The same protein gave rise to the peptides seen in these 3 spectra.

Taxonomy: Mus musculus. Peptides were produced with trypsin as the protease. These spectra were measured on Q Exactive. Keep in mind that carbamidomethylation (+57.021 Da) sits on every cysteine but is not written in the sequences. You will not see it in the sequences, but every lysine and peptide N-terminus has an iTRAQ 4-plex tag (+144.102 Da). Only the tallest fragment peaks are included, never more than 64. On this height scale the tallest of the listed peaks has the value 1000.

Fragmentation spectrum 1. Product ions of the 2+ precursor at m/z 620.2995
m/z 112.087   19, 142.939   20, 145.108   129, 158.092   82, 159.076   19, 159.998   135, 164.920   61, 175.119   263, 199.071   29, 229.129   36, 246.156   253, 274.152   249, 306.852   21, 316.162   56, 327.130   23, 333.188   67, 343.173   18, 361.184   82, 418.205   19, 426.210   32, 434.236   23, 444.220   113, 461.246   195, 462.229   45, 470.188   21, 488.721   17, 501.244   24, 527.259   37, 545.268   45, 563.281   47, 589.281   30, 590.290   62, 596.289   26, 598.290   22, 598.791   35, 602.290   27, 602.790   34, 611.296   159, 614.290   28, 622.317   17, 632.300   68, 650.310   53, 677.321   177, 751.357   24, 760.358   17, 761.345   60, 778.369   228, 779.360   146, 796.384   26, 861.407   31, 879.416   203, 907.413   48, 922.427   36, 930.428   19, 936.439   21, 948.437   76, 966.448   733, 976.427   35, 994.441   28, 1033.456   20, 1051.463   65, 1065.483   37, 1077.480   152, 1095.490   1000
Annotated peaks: 966.448 y9 | 175.119 y1 | 246.156 y2 | 274.152 b1 | 778.369 y7 | 879.416 y8 | 461.246 y4 | 677.321 y6 | 611.296 precursor-H2O 2+ | 779.360 b6 | 145.108 intact tag | 444.220 b3-H2O | 361.184 b2 | 158.092 y1-NH3 | 948.437 y9-H2O | 632.300 b5-H2O | 333.188 y3 | 590.290 y5 | 761.345 b6-H2O | 316.162 y3-NH3 | 650.310 b5 | 907.413 b7 | 563.281 b4 | 462.229 b3 | 545.268 b4-H2O | 1065.483 b9 | 229.129 y2-NH3 | 976.427 b8-H2O | 861.407 y8-H2O | 994.441 b8 | 751.357 a6 | 434.236 a3 | 112.087 immonium R-NH3 | 159.076 internal SA | 343.173 b2-H2O | 760.358 y7-H2O | 622.317 a5
Leading candidate: ESTTSEQSAR 0.99

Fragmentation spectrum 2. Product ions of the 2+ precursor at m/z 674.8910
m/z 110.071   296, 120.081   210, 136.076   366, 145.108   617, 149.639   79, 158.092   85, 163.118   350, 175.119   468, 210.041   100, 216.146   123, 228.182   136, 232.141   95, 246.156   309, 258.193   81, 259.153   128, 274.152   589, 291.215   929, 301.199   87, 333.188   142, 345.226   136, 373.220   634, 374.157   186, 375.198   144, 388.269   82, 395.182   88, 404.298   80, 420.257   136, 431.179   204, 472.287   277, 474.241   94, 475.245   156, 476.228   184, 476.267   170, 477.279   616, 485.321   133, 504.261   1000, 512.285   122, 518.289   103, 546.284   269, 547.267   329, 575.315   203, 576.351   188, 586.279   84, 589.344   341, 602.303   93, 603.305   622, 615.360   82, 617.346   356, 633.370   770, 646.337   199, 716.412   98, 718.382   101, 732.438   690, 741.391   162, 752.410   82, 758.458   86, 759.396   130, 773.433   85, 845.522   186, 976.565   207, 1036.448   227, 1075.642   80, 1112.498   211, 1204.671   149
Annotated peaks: 504.261 b3 | 291.215 y1 | 633.370 y5 | 732.438 y6 | 373.220 b2 | 145.108 intact tag | 477.279 y3 | 274.152 b1 | 617.346 b4 | 246.156 a1 | 976.565 y8 | 576.351 y4 | 845.522 y7 | 476.267 a3 | 345.226 a2 | 420.257 y2 | 716.412 b5 | 773.433 b6 | 615.360 y5-H2O
Leading candidate: EVMIVGVGEK 0.99

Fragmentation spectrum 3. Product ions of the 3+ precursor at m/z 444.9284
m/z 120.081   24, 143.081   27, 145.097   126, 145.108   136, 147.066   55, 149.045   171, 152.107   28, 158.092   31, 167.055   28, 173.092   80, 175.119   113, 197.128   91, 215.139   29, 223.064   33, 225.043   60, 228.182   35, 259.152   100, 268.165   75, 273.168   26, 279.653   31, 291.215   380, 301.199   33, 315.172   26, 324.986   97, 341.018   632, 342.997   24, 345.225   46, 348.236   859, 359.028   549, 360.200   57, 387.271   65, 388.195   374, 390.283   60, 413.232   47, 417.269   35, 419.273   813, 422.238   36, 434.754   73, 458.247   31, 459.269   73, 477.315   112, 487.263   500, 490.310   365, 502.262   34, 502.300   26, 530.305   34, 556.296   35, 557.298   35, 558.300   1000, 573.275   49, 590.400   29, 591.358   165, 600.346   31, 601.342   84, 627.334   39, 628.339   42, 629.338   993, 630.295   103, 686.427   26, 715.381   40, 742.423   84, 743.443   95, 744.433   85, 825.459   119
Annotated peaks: 558.300 b4 | 629.338 b5 | 348.236 y2 | 419.273 y3 | 487.263 b3 | 291.215 y1 | 388.195 b2 | 490.310 y4 | 591.358 y5 | 145.108 intact tag | 145.097 internal TA-CO | 825.459 b7-H2O | 259.152 b1 | 197.128 internal LT-H2O | 742.423 b6 | 601.342 a5 | 173.092 internal TA | 459.269 a3 | 360.200 a2 | 530.305 a4 | 215.139 internal LT | 143.081 internal AA | 686.427 y6-H2O
Leading candidate: NEVAALTAAGK 0.99

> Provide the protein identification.
ATP synthase F(1) complex subunit gamma, mitochondrial (Atp5f1c, Q91VR2).

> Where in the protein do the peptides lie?
NEVAALTAAGK (116-126), EVMIVGVGEK (127-136), ESTTSEQSAR (244-253).

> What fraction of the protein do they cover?
Residue count: 31 covered of 298 total (10%).